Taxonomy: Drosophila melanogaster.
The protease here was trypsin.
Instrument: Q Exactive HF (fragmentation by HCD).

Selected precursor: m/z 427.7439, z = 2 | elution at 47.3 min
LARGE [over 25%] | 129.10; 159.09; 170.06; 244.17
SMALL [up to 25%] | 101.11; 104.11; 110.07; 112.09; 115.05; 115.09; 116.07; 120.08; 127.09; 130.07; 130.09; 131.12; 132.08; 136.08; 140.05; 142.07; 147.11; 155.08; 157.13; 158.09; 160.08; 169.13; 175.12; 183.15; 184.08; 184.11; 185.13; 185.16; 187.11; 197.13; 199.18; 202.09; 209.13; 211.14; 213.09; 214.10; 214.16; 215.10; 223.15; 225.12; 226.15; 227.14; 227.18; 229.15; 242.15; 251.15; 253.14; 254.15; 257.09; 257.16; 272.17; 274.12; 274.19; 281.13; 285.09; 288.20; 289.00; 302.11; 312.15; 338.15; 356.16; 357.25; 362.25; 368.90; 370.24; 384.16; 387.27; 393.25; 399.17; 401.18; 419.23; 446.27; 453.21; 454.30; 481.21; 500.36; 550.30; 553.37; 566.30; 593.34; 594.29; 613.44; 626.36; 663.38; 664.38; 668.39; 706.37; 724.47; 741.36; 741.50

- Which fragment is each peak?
  y1+ = 147.11; y2+ = 244.17; y3+ = 357.25; y4+ = 454.30; y5+ = 553.37; y6+ = 668.39; b2+ = 302.11; b3+ = 401.18; y1-H2O+ = 129.10; y1-NH3+ = 130.09; y2-H2O+ = 226.15; y2-NH3+ = 227.14; a2+ = 274.12; prec-NH3++ = 419.23; internal DVP = 312.15; imm(K) = 101.11; imm(W) = 159.09

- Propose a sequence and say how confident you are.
  WDVPIPK
Probability correct: 99%
Next best: none close

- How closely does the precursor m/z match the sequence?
  Computed m/z 427.7422, giving +4.0 ppm error.